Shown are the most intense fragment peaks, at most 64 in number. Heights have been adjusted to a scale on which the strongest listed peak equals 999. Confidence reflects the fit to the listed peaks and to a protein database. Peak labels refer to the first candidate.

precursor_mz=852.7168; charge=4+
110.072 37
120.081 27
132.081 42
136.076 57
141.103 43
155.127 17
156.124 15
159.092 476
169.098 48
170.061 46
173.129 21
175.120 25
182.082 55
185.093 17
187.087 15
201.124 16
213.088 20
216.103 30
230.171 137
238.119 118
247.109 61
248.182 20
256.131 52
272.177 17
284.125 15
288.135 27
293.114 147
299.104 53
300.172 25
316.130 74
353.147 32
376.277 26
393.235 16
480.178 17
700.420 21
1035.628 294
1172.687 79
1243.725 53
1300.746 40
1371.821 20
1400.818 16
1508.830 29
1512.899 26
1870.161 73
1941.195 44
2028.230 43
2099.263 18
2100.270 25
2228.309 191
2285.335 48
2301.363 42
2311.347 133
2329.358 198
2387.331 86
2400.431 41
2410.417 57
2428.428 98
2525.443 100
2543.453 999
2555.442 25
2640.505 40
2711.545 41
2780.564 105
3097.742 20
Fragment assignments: immonium H at 110.072, immonium Y at 136.076, PA-CO internal at 141.103, immonium W at 159.092, PA internal at 169.098, TV-CO internal at 173.129, y1 at 182.082, DP-CO internal at 185.093, TV internal at 201.124, DP internal at 213.088, cleaved tag at 230.171, PAS-H2O internal at 238.119, PAS internal at 256.131, LW-CO internal at 272.177, DPA internal at 284.125, WE-CO internal at 288.135, y2-H2O at 293.114, LW internal at 300.172, WE internal at 316.130, b1 at 393.235, b5 at 1035.628, b6 at 1172.687, b7 at 1243.725, b8 at 1300.746, b10 at 1512.899, b11 at 1870.161, b12 at 1941.195, b13 at 2028.230, b14 at 2099.263, b14 M+1 at 2100.270, b15 at 2228.309, a16 at 2301.363, b16-H2O at 2311.347, b16 at 2329.358, a17 at 2400.431, b17-H2O at 2410.417, b17 at 2428.428, b18-H2O at 2525.443, b18 at 2543.453, b19 at 2640.505, b20 at 2711.545, b21-H2O at 2780.564, b23 at 3097.742
Top candidate: [TMT6plex]-YLK[TMT6plex]GDHAGVLK[TMT6plex]ASAETVDPASLWEY (0.99)
PTMs: a TMT 6/10/11-plex tag on the N-terminus, a TMT 6/10/11-plex tag on K3 and a TMT 6/10/11-plex tag on K11
Calculated monoisotopic mass: 3406.8381 Da
Matched intensity: 86%
Bonds covered: 18 of 24
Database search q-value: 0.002
From protein: Fascin (FSCN1, Q16658)
Position in protein: 469-493
Precursor neutral mass: 3406.838 Da
Order taken from the database: L2-D5, V9-L10, S21-W23

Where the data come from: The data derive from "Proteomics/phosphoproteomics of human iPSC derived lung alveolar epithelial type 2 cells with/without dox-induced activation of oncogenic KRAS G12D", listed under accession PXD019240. The sample analysed here came from Homo sapiens. Conditions of this sample: strain: iPSC line with NKX2-1 GFP and SFTPC tdTomato reporters; material: iPSC-derived alveolar epithelial type 2 cells; genotype: doxycycline-inducible KRAS G12D in AAVS1; extract: whole proteome; tmt mix: doxycycline vs vehicle. Protease for the digest: trypsin. Spectra were acquired on Q Exactive HF-X. Fragment m/z values are singly charged equivalents where a charge could be assigned, and as recorded otherwise.